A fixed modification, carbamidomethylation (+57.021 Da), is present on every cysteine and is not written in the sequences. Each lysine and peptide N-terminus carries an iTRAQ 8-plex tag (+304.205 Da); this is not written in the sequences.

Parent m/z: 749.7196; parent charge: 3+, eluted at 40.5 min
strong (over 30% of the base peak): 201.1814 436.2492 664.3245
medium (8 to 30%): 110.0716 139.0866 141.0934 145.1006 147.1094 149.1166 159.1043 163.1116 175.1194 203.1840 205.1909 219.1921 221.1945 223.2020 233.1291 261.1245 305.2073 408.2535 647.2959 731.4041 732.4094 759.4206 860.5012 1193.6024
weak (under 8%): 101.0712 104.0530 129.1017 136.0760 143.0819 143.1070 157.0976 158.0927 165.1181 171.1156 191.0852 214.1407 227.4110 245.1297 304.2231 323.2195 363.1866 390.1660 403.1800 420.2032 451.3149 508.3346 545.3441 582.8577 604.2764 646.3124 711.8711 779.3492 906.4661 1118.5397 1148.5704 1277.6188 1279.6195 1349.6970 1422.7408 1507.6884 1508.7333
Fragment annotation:
y1 +R	175.12
y3 +GM	363.19
y4 +G	420.20
y6 +PF	664.32
y7 +D	779.35
y10 +PNK	1422.74
y10++	711.87
y13++ +PYE	906.47
b1 +M	436.25
y1-NH3	158.09
y4-NH3	403.18
y6-NH3	647.30
a1	408.25
int(PYE)	390.17
imm M	104.05
imm Y	136.08
Peptide: MPYEPNKDPFGGMR
Reliability: 99%
PTMs: only the fixed ones
Calculated mass: 2246.1438 Da
Bonds covered: 7 of 13
Order not shown by the fragments: P2-E4, P5-K7, P9-F10, G12-M13

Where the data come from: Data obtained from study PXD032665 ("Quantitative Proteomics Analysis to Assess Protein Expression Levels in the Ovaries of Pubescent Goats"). Sample organism: Capra hircus. Experimental condition: strain: Anhui white goat; material: ovary; itraq mix: prepubertal and pubertal ovaries. Proteolysis: trypsin. Measured on Q Exactive HF.